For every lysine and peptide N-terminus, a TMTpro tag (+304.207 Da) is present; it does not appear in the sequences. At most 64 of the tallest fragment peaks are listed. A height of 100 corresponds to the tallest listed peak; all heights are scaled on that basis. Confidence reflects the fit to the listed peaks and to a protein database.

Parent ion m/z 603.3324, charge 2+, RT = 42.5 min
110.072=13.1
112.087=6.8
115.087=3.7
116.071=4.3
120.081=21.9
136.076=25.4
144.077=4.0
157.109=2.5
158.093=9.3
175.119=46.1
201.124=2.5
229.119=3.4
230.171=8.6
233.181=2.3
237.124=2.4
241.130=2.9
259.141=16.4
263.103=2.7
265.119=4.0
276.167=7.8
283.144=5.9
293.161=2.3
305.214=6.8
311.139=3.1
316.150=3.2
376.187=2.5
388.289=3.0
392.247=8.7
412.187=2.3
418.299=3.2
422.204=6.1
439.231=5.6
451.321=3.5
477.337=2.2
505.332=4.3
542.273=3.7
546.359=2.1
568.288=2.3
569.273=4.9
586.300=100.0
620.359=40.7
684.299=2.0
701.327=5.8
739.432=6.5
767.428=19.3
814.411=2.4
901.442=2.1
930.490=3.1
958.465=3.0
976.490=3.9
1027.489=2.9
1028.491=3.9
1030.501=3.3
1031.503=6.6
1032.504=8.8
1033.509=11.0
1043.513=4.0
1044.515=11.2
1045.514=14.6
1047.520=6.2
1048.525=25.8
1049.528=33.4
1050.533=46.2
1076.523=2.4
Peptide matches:
1. SLDFYTR	very high
Precursor error: +7.4 ppm | Intensity explained: 61% | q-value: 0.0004 | From protein: Lactoylglutathione lyase (Glo1, Q9CPU0) | Location: 45-51 | Precursor neutral mass: 1204.650 Da
What each peak is: 175.119 (y(1)) | 276.167 (y(2)) | 439.231 (y(3)) | 586.300 (y(4)) | 701.327 (y(5)) | 814.411 (y(6)) | 392.247 (b(1)) | 505.332 (b(2)) | 620.359 (b(3)) | 767.428 (b(4)) | 930.490 (b(5)) | 157.109 (y(1)-H2O) | 158.093 (y(1)-NH3) | 259.141 (y(2)-NH3) | 422.204 (y(3)-NH3) | 568.288 (y(4)-H2O) | 569.273 (y(4)-NH3) | 684.299 (y(5)-NH3) | 477.337 (a(2)) | 739.432 (a(4)) | 201.124 (int(LD-CO)) | 229.119 (int(LD)) | 237.124 (int(YT-CO)) | 263.103 (int(DF)) | 265.119 (int(YT)) | 283.144 (int(FY-CO)) | 311.139 (int(FY)) | 376.187 (int(LDF)) | 412.187 (int(FYT)) | 112.087 (Imm-R-NH3) | 120.081 (Imm-F) | 136.076 (Imm-Y) | 305.214 (cleaved tag)

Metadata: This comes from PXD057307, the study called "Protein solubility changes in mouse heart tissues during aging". Organism of origin: Mus musculus. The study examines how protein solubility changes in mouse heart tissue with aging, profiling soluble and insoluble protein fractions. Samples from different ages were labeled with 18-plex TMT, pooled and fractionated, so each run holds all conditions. The sample was digested using trypsin. Instrument: Q Exactive HF; fragmentation: HCD.